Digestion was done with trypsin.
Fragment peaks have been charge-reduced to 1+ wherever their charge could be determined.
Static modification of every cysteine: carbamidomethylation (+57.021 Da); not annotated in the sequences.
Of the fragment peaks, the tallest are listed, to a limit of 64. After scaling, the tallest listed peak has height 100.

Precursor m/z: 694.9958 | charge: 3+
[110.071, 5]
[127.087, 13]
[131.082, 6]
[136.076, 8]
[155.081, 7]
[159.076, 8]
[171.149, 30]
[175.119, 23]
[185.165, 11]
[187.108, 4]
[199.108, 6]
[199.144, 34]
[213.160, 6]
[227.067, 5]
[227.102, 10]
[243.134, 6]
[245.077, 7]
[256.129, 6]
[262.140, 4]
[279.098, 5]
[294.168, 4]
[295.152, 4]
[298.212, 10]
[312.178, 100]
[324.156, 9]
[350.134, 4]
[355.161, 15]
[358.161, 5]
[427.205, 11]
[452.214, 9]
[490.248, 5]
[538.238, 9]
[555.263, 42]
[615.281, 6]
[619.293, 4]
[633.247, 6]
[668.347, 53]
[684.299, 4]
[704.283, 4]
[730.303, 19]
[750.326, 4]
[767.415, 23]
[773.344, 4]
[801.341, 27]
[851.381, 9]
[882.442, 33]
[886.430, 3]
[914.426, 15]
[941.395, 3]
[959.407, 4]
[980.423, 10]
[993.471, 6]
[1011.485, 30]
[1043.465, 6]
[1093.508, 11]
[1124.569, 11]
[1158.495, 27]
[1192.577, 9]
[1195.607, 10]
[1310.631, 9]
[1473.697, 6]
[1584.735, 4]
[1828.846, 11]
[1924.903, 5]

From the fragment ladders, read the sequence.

The precursor's neutral mass is 2081.966 Da, given m/z 694.9958 and charge 3+.

Reading from the C-terminal end, the y series starts at water plus a proton (19.018):
y1 175.119: +156.101 = R
y2 312.178: +137.059 = H
y3 427.205: +115.027 = D
y4 555.263: +128.058 = Q
y5 668.347: +113.084 = L/I
y6 767.415: +99.068 = V
y7 882.442: +115.027 = D
y8 1011.485: +129.043 = E
y9 1124.569: +113.084 = L/I
y10 1195.607: +71.038 = A
y11 1310.631: +115.024 = D
y12 1473.697: +163.066 = Y
y 1924.903: +451.206 = a gap, not read here
MH+ - last y ion: 158.07 = possibly A + S, or G + T

Take a proton (1.007) as the start and read the b series from the N-terminus:
b2 159.076: +158.069 = possibly A + S, or G + T
b3 256.129: +97.053 = P
b 773.344: +517.215 = a gap, not read here
b 959.407: +186.063 = possibly W, or A + D, or E + G

Across the two ladders, b 256.129 to the complement of y 1473.697: 354.15 = a gap, not read here

Partial sequence: <158.069>P<354.15>YDALEDVLQDHR. Any L could be I.

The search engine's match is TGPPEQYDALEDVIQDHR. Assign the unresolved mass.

158.069: TG, 158.069 by calculation
354.15: PEQ, 354.154 by calculation
Total: 2081.965 Da calculated, 2081.966 Da from the precursor.

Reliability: almost certain
Peak identities:
110.071 immonium H
127.087 internal GP-CO
131.082 a2
136.076 immonium Y
155.081 internal GP
159.076 b2
175.119 y1
185.165 internal VI-CO
199.108 internal PE-CO
213.160 internal VI
227.067 internal ED-H2O
227.102 internal PE
243.134 internal LE
245.077 internal ED
256.129 b3
279.098 internal YD
294.168 y2-H2O
295.152 y2-NH3
312.178 y2
324.156 internal PPE
350.134 internal YDA
355.161 internal PEQ
358.161 internal LED
427.205 y3
452.214 internal PPEQ
538.238 y4-NH3
555.263 y4
615.281 internal PPEQY
633.247 internal PEQYD
668.347 y5
704.283 internal PEQYDA
730.303 internal PPEQYD
767.415 y6
773.344 b7
882.442 y7
914.426 y15²⁺
941.395 b9-H2O
959.407 b9
993.471 y8-H2O
1011.485 y8
1124.569 y9
1195.607 y10
1310.631 y11
1473.697 y12
1584.735 y13-NH3
1924.903 y16